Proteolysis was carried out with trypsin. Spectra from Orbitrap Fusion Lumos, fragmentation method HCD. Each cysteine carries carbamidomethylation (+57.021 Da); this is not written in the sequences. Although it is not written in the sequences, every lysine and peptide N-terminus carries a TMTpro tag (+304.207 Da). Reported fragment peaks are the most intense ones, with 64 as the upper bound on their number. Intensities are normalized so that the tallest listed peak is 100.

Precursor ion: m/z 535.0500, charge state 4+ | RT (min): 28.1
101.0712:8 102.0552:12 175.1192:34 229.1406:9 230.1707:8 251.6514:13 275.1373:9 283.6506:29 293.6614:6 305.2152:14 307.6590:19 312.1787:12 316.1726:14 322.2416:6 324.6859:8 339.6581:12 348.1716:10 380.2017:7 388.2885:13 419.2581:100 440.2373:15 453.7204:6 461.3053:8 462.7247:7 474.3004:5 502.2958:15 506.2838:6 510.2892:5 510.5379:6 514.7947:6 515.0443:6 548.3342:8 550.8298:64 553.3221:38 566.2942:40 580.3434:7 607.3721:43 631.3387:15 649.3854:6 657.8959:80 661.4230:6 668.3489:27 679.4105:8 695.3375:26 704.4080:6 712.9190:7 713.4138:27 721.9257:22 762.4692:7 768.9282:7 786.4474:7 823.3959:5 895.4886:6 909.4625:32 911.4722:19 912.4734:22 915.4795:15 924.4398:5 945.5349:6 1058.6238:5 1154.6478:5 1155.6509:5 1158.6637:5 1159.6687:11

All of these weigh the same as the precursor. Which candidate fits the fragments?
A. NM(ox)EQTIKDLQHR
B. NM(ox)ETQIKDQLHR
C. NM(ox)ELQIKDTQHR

(A)

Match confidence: 99%
Peaks accounted for: 419.2581 b1, 657.8959 y8^2+, 550.8298 y6^2+, 607.3721 y7^2+, 566.2942 b2, 553.3221 y4, 175.1192 y1, 668.3489 y5, 713.4138 y9-17^2+, 695.3375 b3, 721.9257 y9^2+, 631.3387 b3-64, 440.2373 y3, 502.2958 b2-64, 305.2152 whole tag, 102.0552 E immonium, 312.1787 y2, 101.0712 Q immonium, 548.3342 internal KD, 712.9190 y9-18^2+, 762.4692 internal TIKD, 786.4474 y10^2+, 661.4230 internal IKD, 649.3854 y8-17^2+, 823.3959 b4, 924.4398 b5